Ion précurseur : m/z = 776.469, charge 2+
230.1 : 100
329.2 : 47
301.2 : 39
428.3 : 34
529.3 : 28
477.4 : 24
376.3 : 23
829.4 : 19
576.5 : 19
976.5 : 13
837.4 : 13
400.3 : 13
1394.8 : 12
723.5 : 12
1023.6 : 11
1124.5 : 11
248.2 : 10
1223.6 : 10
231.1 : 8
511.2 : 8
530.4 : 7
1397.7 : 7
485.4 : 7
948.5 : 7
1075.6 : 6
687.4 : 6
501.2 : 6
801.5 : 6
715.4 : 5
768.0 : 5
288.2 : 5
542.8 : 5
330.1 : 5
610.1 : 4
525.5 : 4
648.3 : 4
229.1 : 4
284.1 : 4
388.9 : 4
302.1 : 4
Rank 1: (tmt)-VVTWNFVTK(tmt), probability 99%
Chemical formula: C69[13C]8H120N14[15N]2O17
Monoisotopic mass: 1550.9226 Da
Share of listed intensity explained: 66%
Bond coverage: 8 of 8
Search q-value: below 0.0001
Source protein: Cell surface A33 antigen (Gpa33, Q9JKA5)
Species: Mus musculus
Stretches of unproven order: none
Explained peaks: 301.2 [a1], 329.2 [b1], 376.3 [y1], 400.3 [a2], 428.3 [b2], 477.4 [y2], 501.2 [a3], 511.2 [b3-H2O], 529.3 [b3], 530.4 [b3 13C], 576.5 [y3], 687.4 [a4], 715.4 [b4], 723.5 [y4], 801.5 [a5], 829.4 [b5], 837.4 [y5], 948.5 [a6], 976.5 [b6], 1023.6 [y6], 1075.6 [b7], 1124.5 [y7], 1223.6 [y8]

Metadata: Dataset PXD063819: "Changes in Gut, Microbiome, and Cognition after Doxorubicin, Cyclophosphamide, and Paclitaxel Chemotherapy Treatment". The sample originates from Mus musculus. Mice were treated with chemotherapy (doxorubicin, cyclophosphamide and paclitaxel) to relate intestinal inflammation, gut microbiome changes and cognitive changes. Proteins were quantified in one TMT multiplex combining treated and control samples, split into basic-pH super-fractions. Digestion enzyme: trypsin. MS used: Orbitrap Eclipse. Fragment m/z values are accurate only to about 0.5.